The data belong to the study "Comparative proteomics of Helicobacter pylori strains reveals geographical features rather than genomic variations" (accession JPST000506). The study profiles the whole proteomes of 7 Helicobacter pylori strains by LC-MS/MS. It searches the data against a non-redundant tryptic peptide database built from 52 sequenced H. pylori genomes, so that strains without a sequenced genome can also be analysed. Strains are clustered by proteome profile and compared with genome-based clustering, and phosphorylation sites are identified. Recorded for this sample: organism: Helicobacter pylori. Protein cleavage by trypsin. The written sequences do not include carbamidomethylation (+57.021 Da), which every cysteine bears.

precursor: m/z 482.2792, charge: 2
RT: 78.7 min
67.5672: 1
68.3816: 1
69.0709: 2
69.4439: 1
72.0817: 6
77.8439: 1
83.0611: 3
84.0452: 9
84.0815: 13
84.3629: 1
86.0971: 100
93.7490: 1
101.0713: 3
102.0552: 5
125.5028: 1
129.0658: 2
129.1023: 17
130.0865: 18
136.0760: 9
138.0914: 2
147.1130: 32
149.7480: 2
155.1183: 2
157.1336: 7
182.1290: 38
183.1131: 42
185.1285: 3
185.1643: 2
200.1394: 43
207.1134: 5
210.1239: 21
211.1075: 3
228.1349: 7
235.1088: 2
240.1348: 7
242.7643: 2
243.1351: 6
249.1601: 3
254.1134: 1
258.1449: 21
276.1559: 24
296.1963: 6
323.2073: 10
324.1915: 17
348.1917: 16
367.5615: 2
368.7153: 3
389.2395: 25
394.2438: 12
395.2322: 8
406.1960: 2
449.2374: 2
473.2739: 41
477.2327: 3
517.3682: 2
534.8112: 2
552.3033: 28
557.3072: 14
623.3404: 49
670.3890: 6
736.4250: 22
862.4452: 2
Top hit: QVIAYLEK 99%
Elemental formula: C45H74N10O13
Mass error: +0.2 ppm
Cleavages seen: 6 of 7
Order taken from the database: Q1-V2
Explained peaks: 72.0817 = V immonium; 84.0452 = E-H2O immonium; 84.0815 = K-NH3 immonium; 86.0971 = L/I immonium; 101.0713 = a1; 102.0552 = E immonium; 129.1023 = y1-H2O; 130.0865 = y1-NH3; 136.0760 = Y immonium; 147.1130 = y1; 157.1336 = int(IA-CO); 185.1285 = int(IA); 200.1394 = a2; 207.1134 = int(AY-CO); 210.1239 = b2-H2O; 211.1075 = b2-NH3; 228.1349 = b2; 235.1088 = int(AY); 243.1351 = int(LE); 258.1449 = y2-H2O; 276.1559 = y2; 323.2073 = b3-H2O; 324.1915 = b3-NH3; 348.1917 = int(IAY); 368.7153 = y6^2; 389.2395 = y3; 394.2438 = b4-H2O; 395.2322 = b4-NH3; 406.1960 = int(YLE); 473.2739 = parent-H2O^2; 477.2327 = int(AYLE); 552.3033 = y4; 557.3072 = b5-H2O; 623.3404 = y5; 670.3890 = b6-H2O; 736.4250 = y6